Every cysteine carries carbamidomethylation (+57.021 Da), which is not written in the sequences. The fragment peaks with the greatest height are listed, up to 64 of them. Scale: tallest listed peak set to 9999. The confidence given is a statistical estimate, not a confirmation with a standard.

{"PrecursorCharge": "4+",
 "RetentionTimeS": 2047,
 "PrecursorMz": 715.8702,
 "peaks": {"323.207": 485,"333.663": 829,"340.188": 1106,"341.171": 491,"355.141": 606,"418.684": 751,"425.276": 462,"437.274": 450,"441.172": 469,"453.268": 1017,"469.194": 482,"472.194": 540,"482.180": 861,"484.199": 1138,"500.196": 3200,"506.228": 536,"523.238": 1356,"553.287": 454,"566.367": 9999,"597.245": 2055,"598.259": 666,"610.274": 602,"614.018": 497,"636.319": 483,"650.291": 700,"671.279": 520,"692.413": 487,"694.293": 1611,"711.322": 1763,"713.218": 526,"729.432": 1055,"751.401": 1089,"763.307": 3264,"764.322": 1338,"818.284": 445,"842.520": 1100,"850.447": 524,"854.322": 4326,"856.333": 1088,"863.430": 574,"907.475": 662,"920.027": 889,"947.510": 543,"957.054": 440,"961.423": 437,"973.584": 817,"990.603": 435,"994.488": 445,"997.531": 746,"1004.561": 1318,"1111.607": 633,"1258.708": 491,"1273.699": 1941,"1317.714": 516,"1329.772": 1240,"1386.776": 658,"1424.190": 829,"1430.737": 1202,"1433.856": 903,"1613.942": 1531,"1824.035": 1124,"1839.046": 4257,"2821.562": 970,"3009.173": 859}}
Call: TFDTNGDGTIDFREFIIALSVTSRGK - uncertain
Neutral mass: 2859.452 Da
What each peak is: 1839.046: y16; 920.027: y16^2

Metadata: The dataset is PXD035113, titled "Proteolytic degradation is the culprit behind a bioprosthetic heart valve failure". The biological material was derived from Homo sapiens. The protein sample was treated with trypsin for digestion. Data acquired on maXis.